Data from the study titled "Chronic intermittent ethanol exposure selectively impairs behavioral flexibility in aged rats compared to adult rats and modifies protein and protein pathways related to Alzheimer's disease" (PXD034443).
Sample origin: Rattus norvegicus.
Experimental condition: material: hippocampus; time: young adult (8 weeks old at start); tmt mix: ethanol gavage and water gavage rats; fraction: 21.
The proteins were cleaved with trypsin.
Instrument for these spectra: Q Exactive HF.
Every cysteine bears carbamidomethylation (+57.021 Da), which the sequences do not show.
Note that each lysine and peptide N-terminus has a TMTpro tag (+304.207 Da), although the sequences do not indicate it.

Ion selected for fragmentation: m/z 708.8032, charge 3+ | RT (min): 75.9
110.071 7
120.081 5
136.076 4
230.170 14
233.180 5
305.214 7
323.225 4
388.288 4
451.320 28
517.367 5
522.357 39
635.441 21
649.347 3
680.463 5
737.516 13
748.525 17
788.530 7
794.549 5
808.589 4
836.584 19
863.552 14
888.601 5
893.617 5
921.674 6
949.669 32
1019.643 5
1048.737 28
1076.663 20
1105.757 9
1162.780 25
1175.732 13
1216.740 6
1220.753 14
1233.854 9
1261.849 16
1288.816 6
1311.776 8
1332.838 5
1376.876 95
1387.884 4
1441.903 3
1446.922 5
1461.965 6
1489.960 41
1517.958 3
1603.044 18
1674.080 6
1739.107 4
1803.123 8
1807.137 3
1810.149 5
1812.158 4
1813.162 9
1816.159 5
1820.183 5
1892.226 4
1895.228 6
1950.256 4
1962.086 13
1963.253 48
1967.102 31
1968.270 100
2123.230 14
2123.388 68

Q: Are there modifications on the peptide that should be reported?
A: No, there is none to report.

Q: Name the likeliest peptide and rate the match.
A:
* KVIVGGVDLLAK - confident

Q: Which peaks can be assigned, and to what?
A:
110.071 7 unassigned
120.081 5 unassigned
136.076 4 unassigned
230.170 14 unassigned
233.180 5 unassigned
305.214 7 tag ion
323.225 4 unassigned
388.288 4 unassigned
451.320 28 y1+
517.367 5 unassigned
522.357 39 y2+
635.441 21 y3+
649.347 3 unassigned
680.463 5 unassigned
737.516 13 b1+
748.525 17 y4+
788.530 7 unassigned
794.549 5 unassigned
808.589 4 a2+
836.584 19 b2+
863.552 14 y5+
888.601 5 unassigned
893.617 5 unassigned
921.674 6 a3+
949.669 32 b3+
1019.643 5 y7+
1048.737 28 b4+
1076.663 20 y8+
1105.757 9 b5+
1162.780 25 b6+
1175.732 13 y9+
1216.740 6 unassigned
1220.753 14 unassigned
1233.854 9 a7+
1261.849 16 b7+
1288.816 6 y10+
1311.776 8 unassigned
1332.838 5 unassigned
1376.876 95 b8+
1387.884 4 y11+
1441.903 3 unassigned
1446.922 5 unassigned
1461.965 6 a9+
1489.960 41 b9+
1517.958 3 unassigned
1603.044 18 b10+
1674.080 6 b11+
1739.107 4 unassigned
1803.123 8 unassigned
1807.137 3 unassigned
1810.149 5 unassigned
1812.158 4 unassigned
1813.162 9 unassigned
1816.159 5 unassigned
1820.183 5 unassigned
1892.226 4 unassigned
1895.228 6 unassigned
1950.256 4 unassigned
1962.086 13 unassigned
1963.253 48 unassigned
1967.102 31 unassigned
1968.270 100 unassigned
2123.230 14 unassigned
2123.388 68 unassigned

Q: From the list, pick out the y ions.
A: y1, y2, y3, y4, y5, y7, y8, y9, y10 and y11.

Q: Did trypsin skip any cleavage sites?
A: 1, namely after K1.